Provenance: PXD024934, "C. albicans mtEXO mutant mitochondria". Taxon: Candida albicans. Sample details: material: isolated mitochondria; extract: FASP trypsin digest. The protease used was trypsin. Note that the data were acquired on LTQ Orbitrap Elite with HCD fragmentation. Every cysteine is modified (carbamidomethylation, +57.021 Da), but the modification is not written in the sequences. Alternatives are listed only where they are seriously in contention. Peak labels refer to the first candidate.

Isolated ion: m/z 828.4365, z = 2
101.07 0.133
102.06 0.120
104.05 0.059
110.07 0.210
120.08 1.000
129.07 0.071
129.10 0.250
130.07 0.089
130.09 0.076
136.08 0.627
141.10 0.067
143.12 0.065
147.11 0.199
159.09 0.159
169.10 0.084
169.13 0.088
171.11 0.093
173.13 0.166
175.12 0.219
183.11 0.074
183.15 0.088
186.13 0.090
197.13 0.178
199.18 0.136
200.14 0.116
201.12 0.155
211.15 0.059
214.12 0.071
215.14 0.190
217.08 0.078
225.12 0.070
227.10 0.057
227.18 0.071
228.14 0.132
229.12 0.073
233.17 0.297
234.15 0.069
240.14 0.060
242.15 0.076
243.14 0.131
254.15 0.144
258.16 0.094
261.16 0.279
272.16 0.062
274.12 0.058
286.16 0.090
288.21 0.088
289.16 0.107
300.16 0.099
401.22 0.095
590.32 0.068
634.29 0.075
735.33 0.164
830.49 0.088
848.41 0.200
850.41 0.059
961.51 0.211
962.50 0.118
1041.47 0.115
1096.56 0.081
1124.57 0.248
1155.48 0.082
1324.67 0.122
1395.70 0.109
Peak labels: 120.08 -> imm. F, 136.08 -> imm. Y, 233.17 -> a2, 261.16 -> b2, 1124.57 -> y10, 175.12 -> y1, 961.51 -> y9, 848.41 -> y8, 215.14 -> internal LT, 197.13 -> internal LT-H2O, 173.13 -> internal SL-CO, 735.33 -> y7, 201.12 -> internal SL, 254.15 -> internal LAS-H2O, 199.18 -> internal IL-CO, 1324.67 -> y12, 102.06 -> imm. E, 1395.70 -> y13, 289.16 -> y3, 401.22 -> b4-H2O, 217.08 -> internal SE, 634.29 -> y6, 183.11 -> internal SL-H2O, 227.18 -> internal IL, 272.16 -> internal LAS
Sequence: FLASLYILTSEEGGR
Confidence in the match: 99%
Molecular formula: C75H118N18O24
Calculated mass: 1654.8566 Da
Precursor mass error: +1.1 ppm
Matched intensity: 58%
Protein: Elongation factor Tu (TUF1, Q5ABC3)
Organism: Candida albicans
Stretches of unproven order: F1-L2, S4-L5, S10-E12